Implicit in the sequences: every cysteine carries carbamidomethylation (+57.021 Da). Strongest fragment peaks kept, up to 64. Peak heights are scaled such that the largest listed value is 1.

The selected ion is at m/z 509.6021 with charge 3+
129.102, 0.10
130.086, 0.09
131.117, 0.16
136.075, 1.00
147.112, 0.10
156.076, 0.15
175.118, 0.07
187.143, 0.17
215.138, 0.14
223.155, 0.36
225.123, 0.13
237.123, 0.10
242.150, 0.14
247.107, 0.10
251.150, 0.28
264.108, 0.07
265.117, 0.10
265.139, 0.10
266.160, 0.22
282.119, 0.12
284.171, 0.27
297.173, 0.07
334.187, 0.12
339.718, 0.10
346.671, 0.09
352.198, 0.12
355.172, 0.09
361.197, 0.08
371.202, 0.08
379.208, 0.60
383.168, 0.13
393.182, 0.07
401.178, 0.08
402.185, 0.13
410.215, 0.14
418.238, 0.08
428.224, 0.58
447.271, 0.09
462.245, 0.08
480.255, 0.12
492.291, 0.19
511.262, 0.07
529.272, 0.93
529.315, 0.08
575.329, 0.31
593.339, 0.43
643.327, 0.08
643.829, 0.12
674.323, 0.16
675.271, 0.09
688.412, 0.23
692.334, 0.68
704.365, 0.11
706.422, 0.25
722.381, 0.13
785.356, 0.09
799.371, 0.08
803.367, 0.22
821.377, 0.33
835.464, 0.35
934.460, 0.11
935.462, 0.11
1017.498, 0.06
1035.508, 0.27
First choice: LQHITLEYTGSHK (99%)
Chemical formula: C68H107N19O21 | Explained intensity: 88% | Protein match: Magnesium transport protein CorA (corA, A5FE26) | Species: Flavobacterium johnsoniae | Order not fixed by the main ion series: L1-Q2
Assignments:
129.102, 0.10 y1-H2O
130.086, 0.09 y1-NH3
131.117, 0.16 unknown
136.075, 1.00 immonium Y
147.112, 0.10 y1
156.076, 0.15 unknown
175.118, 0.07 unknown
187.143, 0.17 internal IT-CO
215.138, 0.14 internal IT
223.155, 0.36 internal HI-CO
225.123, 0.13 b2-NH3
237.123, 0.10 internal YT-CO
242.150, 0.14 b2
247.107, 0.10 internal YT-H2O
251.150, 0.28 internal HI
264.108, 0.07 internal GSH-H2O
265.117, 0.10 internal YT
265.139, 0.10 y5²⁺
266.160, 0.22 y2-H2O
282.119, 0.12 internal GSH
284.171, 0.27 y2
297.173, 0.07 b5²⁺
334.187, 0.12 internal HIT-H2O
339.718, 0.10 unknown
346.671, 0.09 y6²⁺
352.198, 0.12 internal HIT
355.172, 0.09 unknown
361.197, 0.08 b3-H2O
371.202, 0.08 y3
379.208, 0.60 b3
383.168, 0.13 internal TGSH
393.182, 0.07 unknown
401.178, 0.08 unknown
402.185, 0.13 y7-H2O²⁺
410.215, 0.14 y4-H2O
418.238, 0.08 b7²⁺
428.224, 0.58 y4
447.271, 0.09 unknown
462.245, 0.08 unknown
480.255, 0.12 internal QHIT
492.291, 0.19 b4
511.262, 0.07 y5-H2O
529.272, 0.93 y5
529.315, 0.08 unknown
575.329, 0.31 b5-H2O
593.339, 0.43 b5
643.327, 0.08 y11²⁺
643.829, 0.12 y11²⁺ M+1
674.323, 0.16 y6-H2O
675.271, 0.09 unknown
688.412, 0.23 b6-H2O
692.334, 0.68 y6
704.365, 0.11 unknown
706.422, 0.25 b6
722.381, 0.13 unknown
785.356, 0.09 unknown
799.371, 0.08 unknown
803.367, 0.22 y7-H2O
821.377, 0.33 y7
835.464, 0.35 b7
934.460, 0.11 y8
935.462, 0.11 y8 M+1
1017.498, 0.06 y9-H2O
1035.508, 0.27 y9

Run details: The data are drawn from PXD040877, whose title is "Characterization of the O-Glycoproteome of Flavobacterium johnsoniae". Organism of origin: Flavobacterium johnsoniae UW101. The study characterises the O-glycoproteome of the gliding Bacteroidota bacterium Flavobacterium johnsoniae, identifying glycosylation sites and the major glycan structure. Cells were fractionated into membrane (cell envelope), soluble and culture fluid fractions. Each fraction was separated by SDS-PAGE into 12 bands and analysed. The sample: strain: UW101; extract: SDS-PAGE gel bands, trypsin digest. For digestion, trypsin was used. Instrument | Orbitrap Fusion Lumos.